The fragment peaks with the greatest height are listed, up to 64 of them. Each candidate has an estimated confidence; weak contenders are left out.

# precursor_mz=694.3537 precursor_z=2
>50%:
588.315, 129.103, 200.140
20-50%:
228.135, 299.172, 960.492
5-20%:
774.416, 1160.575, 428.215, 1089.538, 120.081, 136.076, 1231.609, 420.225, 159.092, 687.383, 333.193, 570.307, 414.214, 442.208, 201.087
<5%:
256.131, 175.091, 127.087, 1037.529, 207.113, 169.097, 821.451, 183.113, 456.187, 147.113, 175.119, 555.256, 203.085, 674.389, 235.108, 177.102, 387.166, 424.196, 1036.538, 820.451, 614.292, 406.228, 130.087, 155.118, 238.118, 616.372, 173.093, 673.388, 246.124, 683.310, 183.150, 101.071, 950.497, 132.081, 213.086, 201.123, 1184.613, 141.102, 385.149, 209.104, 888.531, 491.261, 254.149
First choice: [+57.0215]-VAAEWSVPASWK (90%)
Modifications: carbamidomethylation on the N-terminus
Calculated monoisotopic mass: 1386.6932 Da
Precursor mass error: -0.3 ppm
Explained intensity: 81%
Cleavages seen: 11 of 11
Protein's organism: Verticillium dahliae
Stretches of unproven order: none
Peaks accounted for:
mz,ion
588.315,y_5
129.103,a_1
200.140,a_2
228.135,b_2
299.172,b_3
960.492,y_8
774.416,y_7
1160.575,y_10
428.215,b_4
1089.538,y_9
1231.609,y_11
420.225,y_3
159.092,W immonium
687.383,y_6
333.193,y_2
570.307,y_5-H2O
442.208,int. PASW
201.087,int. AE
256.131,int. PAS
169.097,int. PA
147.113,y_1
387.166,int. AEW
614.292,b_5
130.087,y_1-NH3
238.118,int. PAS-H2O
173.093,int. AE-CO
683.310,b_6-H2O
141.102,int. PA-CO
491.261,y_4

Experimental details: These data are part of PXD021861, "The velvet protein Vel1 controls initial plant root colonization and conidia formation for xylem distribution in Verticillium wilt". Taxonomy: Verticillium dahliae JR2. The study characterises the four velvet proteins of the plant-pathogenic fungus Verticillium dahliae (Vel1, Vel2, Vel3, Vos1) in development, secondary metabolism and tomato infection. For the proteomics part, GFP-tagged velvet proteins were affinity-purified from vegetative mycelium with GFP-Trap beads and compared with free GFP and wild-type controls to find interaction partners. The digest was prepared with trypsin. The instrument in this experiment was Q Exactive HF. Where isotope peaks gave a fragment's charge, it was converted to its singly charged m/z.